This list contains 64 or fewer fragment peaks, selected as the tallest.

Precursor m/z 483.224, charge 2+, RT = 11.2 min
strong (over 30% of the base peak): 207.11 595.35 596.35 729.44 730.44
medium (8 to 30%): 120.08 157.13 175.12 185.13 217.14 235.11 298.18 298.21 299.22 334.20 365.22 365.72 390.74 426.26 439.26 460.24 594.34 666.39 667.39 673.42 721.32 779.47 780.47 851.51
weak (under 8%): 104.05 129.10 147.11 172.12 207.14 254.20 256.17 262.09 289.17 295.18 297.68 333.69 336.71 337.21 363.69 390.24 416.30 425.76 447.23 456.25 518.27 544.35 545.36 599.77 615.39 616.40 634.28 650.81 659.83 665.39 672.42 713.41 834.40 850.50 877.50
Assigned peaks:
147.11  y1
460.24  y4
634.28  y5
721.32  y6
834.40  y7
129.10  y1-H2O
217.14  a2
104.05  imm M
Candidate: MLSC[Propionamide]PESK
Conf.: 40%
Alternative assignments: something unlisted - 60%

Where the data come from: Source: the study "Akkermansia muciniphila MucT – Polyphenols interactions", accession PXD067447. The sample is from Akkermansia muciniphila ATCC BAA-835. Experimental condition: strain: MucT (ATCC BAA-835); material: cells; medium: basal medium; treatment: vehicle control; time: 21 h. The enzyme used for digestion was trypsin. Fragmentation: HCD; instrument: Orbitrap Exploris 480.